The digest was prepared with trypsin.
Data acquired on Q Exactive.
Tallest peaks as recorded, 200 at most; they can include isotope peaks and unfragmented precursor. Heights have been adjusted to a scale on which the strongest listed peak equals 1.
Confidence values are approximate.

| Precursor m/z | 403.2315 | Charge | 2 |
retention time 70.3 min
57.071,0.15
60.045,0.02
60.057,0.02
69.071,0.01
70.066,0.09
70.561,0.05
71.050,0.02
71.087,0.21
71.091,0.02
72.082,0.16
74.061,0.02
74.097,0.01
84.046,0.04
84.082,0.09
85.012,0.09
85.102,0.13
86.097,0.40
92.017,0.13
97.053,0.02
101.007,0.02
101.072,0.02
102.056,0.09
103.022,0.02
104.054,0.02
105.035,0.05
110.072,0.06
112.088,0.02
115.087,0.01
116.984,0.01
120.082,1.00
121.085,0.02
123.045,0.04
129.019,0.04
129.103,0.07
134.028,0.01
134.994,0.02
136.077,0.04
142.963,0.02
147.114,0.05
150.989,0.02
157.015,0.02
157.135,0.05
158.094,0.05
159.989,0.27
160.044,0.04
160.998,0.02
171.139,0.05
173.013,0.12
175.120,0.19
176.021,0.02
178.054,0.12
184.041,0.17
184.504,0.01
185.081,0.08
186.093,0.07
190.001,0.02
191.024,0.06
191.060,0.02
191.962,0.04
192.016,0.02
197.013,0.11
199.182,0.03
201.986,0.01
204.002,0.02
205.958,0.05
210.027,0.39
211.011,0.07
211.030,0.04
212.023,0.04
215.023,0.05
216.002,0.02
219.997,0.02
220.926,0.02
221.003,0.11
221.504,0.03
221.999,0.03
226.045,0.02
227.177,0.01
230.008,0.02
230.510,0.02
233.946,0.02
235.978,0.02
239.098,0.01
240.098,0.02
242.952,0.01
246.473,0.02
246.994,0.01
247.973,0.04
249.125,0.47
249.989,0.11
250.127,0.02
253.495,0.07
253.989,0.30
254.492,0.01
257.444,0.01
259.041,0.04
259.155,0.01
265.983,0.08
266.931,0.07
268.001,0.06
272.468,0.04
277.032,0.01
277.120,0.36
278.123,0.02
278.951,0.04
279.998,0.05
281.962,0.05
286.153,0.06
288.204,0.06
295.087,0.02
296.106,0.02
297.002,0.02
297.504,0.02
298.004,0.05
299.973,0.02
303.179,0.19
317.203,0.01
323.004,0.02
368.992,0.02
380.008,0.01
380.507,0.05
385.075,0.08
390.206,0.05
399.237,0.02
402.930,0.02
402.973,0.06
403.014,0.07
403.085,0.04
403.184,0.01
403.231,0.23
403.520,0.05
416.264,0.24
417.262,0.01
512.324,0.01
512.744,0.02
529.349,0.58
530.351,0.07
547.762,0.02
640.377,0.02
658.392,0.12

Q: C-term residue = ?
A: Arginine, i.e. R.

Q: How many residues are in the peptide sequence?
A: Its length is 7 residues.

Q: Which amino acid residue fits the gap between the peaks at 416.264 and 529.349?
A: For a gap of 113.085, the match is leucine or isoleucine (L/I), with residue mass 113.084.

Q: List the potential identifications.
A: FELIGAR
ID confidence: 98%

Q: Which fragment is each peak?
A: 175.120 = y1 | 303.179 = y3 | 416.264 = y4 | 529.349 = y5 | 658.392 = y6 | 277.120 = b2 | 390.206 = b3 | 158.094 = y1-NH3 | 286.153 = y3-NH3 | 399.237 = y4-NH3 | 512.324 = y5-NH3 | 640.377 = y6-H2O | 249.125 = a2 | 403.231 = precursor²⁺ | 199.182 = internal LI-CO | 227.177 = internal LI | 84.046 = immonium E-H2O | 86.097 = immonium L/I | 102.056 = immonium E | 112.088 = immonium R-NH3 | 120.082 = immonium F | 121.085 = immonium F iso1 | 250.127 = a2 iso1 | 278.123 = b2 iso1 | 530.351 = y5 iso1